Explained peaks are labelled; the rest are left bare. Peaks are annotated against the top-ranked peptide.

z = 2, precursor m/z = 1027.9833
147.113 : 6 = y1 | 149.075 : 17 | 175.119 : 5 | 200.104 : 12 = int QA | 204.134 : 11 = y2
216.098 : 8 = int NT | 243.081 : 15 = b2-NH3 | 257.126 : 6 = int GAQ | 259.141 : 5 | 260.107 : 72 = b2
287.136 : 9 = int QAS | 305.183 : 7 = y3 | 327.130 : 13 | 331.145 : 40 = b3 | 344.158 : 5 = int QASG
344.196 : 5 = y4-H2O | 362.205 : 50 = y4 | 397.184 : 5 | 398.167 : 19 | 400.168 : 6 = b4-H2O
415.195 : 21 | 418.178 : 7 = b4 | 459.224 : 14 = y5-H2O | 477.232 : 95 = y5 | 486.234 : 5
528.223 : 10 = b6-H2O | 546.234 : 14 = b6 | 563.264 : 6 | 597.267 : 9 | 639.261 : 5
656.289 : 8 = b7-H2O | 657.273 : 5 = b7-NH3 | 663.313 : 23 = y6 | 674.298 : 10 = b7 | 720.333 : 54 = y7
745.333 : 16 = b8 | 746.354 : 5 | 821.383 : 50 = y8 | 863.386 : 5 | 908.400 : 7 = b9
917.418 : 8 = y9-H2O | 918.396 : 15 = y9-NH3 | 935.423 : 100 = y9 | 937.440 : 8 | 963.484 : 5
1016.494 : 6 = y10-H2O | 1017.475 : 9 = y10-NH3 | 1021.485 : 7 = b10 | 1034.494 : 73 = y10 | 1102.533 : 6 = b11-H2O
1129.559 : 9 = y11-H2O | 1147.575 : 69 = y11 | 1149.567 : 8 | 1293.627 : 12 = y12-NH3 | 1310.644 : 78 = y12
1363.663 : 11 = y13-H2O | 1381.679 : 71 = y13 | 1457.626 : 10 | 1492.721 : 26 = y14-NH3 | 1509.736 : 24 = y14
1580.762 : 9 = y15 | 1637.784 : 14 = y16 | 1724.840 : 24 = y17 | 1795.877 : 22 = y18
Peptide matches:
#1 MQASGAQAYLVNTGWN[+0.9840]GTGK (confidence 99%)
Modified residues: deamidation on N16 | Monoisotopic mass: 2053.9527 Da | Mass error: -0.3 ppm | Cleavages seen: 18 of 19 | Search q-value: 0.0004

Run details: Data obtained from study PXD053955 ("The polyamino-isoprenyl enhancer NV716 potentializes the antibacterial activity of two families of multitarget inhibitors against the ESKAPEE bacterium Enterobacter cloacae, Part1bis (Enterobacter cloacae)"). The biological material was derived from Enterobacter cloacae. Recorded for this sample: strain: ATCC 23355; material: cell lysate; extract: streptavidin enrichment of click-labelled proteins. Cleavage enzyme: trypsin. Data acquired on Q Exactive Plus. Fragment peaks have been charge-reduced to 1+ wherever their charge could be determined.